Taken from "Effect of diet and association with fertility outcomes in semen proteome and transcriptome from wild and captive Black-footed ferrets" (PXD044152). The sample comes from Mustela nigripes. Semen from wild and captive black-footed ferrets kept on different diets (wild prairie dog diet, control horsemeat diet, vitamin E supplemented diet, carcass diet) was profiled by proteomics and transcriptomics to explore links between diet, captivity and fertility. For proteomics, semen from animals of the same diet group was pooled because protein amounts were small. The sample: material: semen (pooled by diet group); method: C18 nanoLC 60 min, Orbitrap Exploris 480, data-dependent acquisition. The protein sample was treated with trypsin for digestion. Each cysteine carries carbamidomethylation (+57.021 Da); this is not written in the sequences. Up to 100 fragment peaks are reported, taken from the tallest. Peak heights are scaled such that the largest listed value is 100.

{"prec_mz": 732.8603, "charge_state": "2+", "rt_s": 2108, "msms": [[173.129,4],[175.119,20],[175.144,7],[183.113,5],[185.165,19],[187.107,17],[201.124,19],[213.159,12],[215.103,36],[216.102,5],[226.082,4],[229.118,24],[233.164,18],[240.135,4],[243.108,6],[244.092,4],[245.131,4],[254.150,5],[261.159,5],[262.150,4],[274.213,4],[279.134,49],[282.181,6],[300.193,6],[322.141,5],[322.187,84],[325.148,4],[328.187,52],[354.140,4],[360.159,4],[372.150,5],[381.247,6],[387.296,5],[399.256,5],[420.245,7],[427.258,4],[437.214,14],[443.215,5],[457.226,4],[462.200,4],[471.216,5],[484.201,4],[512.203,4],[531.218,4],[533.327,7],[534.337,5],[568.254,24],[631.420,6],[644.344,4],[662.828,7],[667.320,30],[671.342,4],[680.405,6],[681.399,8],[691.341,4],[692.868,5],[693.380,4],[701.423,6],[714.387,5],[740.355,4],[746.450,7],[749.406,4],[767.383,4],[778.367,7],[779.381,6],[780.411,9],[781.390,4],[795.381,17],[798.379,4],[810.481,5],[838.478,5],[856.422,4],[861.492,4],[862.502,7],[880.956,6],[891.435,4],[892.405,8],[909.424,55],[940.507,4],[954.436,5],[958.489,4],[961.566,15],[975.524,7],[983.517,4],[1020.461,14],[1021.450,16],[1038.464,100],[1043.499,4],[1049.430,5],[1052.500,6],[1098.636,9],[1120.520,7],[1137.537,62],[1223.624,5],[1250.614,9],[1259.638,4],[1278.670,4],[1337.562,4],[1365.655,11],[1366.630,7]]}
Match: VDIVENQVMDFR (confidence 99%)
PTMs: none
Calculated mass: 1463.7079 Da
Mass error: -1.2 ppm
Explained intensity: 62%
Observed mass: 1463.706 Da
Stretches of unproven order: none
Peak labels: 175.119: y1 +R, 322.187: y2 +F, 437.214: y3 +D, 568.254: y4 +M, 667.320: y5 +V, 795.381: y6 +Q, 909.424: y7 +N, 1038.464: y8 +E, 1137.537: y9 +V, 1250.614: y10 +I, 1365.655: y11 +D, 215.103: b2 +VD, 328.187: b3 +I, 427.258: b4 +V, 892.405: y7-NH3, 1020.461: y8-H2O, 1021.450: y8-NH3, 187.107: a2, 300.193: a3, 185.165: int IV-CO, 201.124: int DI-CO, 213.159: int IV, 226.082: int EN-H2O, 229.118: int DI, 243.108: int NQ, 244.092: int EN, 354.140: int ENQ-H2O, 372.150: int ENQ, 457.226: int DIVE, 471.216: int VENQ